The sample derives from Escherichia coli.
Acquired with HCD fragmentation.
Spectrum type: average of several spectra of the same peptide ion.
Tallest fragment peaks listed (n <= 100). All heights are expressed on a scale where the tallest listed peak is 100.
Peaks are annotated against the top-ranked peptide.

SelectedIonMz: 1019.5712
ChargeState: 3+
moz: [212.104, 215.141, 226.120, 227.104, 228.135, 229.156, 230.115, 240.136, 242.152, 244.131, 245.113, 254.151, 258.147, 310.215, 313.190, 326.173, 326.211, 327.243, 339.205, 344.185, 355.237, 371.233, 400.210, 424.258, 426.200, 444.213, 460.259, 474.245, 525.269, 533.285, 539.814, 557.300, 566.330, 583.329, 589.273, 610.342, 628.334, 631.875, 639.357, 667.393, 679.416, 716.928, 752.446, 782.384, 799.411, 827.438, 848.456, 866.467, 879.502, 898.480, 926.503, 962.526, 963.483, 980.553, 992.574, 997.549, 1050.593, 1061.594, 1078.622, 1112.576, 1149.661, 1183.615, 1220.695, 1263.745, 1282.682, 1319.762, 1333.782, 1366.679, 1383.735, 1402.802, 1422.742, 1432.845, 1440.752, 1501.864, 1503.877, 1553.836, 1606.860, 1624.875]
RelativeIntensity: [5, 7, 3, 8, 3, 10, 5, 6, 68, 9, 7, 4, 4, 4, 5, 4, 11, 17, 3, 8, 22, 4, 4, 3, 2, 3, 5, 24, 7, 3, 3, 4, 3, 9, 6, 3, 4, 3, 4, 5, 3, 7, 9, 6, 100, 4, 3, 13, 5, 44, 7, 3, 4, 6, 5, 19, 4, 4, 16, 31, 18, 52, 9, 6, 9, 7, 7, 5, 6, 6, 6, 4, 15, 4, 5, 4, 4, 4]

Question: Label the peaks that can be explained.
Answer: 474.245 = y4 | 589.273 = y5 | 799.411 = y7 | 400.210 = y7++ | 898.480 = y8 | 997.549 = y9 | 1112.576 = y10 | 1183.615 = y11 | 1282.682 = y12 | 1383.735 = y13 | 1440.752 = y14 | 1553.836 = y15 | 1624.875 = y16 | 242.152 = b3 | 355.237 = b4 | 566.330 = b6 | 679.416 = b7 | 879.502 = b9 | 1220.695 = b12 | 1333.782 = b13 | 1432.845 = b14 | 1503.877 = b15 | 782.384 = y7-NH3 | 1422.742 = y14-H2O | 1606.860 = y16-H2O | 327.243 = a4 | 212.104 = internal PN | 228.135 = internal NL | 240.136 = internal GTV-H2O | 258.147 = internal GTV | 310.215 = internal VPL | 326.173 = internal PLD | 371.233 = internal LGTV | 525.269 = internal PNLAE

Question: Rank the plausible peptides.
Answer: GIAIPNLAELLDLVALGTVADVVPLDANNR [99%]

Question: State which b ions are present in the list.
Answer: b3, b4, b6, b7, b9, b12, b13, b14 and b15.

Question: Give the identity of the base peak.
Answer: That peak, m/z 799.411, is y7: the last 7 residues (PLDANNR), charge 1+.